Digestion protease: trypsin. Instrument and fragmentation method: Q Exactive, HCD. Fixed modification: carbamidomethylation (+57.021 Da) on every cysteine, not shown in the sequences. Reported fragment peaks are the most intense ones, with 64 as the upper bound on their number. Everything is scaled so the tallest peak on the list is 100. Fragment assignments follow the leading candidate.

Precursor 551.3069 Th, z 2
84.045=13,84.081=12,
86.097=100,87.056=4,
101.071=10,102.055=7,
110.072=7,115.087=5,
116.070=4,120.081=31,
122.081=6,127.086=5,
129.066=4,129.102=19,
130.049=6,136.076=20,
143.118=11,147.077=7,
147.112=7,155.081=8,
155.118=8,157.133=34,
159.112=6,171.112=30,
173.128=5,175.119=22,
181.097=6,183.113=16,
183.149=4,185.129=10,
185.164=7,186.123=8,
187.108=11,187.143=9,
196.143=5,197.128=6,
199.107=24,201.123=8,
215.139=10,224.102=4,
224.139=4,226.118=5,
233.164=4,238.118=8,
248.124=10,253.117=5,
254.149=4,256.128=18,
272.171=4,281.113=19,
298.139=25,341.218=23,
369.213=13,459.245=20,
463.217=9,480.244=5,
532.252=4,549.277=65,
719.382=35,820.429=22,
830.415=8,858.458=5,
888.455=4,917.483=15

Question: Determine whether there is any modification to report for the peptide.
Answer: No, none to report.

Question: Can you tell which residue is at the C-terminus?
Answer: Arginine, symbol R.

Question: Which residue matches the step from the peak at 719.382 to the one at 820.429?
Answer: gap=101.047; residue=threonine (T); residue mass=101.048

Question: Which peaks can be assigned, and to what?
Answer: 86.10 imm(L/I), 87.06 imm(N), 136.08 imm(Y), 143.12 int(GI-CO), 157.13 a2, 171.11 int(GI), 175.12 y1, 181.10 int(PT-H2O), 185.13 b2, 199.11 int(PT), 238.12 int(PTG-H2O), 256.13 int(PTG), 369.21 int(LPTG), 459.25 y8^2, 532.25 y4-NH3, 549.28 y4, 719.38 y6, 820.43 y7, 917.48 y8

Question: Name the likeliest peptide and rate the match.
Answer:
- ALPTGIPNYR: 99%

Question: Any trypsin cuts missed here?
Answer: None were missed.

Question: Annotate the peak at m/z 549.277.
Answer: m/z 549.277 is labelled y4, which refers to the last 4 residues (PNYR), charge 1+.

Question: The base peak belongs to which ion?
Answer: The annotation at m/z 86.097 is imm(L/I), which stands for the immonium ion of leucine or isoleucine.